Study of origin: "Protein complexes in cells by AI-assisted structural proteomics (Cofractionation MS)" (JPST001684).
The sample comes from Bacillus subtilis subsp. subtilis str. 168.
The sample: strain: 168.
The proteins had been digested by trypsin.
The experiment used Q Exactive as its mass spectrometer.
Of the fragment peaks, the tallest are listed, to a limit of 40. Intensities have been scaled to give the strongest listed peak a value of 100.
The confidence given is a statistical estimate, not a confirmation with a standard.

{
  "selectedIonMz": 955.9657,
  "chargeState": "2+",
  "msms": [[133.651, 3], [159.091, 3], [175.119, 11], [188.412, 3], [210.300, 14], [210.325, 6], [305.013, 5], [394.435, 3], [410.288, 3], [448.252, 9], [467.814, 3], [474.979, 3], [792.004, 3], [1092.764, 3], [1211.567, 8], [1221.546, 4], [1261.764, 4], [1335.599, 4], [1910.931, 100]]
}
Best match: WIRDEFASSEIETATR
P(correct): 0.90
Alternative assignments: n/a
PTMs: none
Molecular formula: C83H127N23O29
Error: -0.1 ppm
Intensity explained: 70%
Bonds covered: 4 of 15
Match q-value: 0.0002
Protein match: Gluconokinase (gntK, P12011)
Location: 305-320
Observed mass: 1909.917 Da
Order not shown by the fragments: W1-E5, F6-E10, I11-E12, T13-T15
Peak assignments:
* 159.09 = imm. W
* 175.12 = y1
* 448.25 = y4
* 1211.57 = y11
* 1221.55 = b10
* 1910.93 = precursor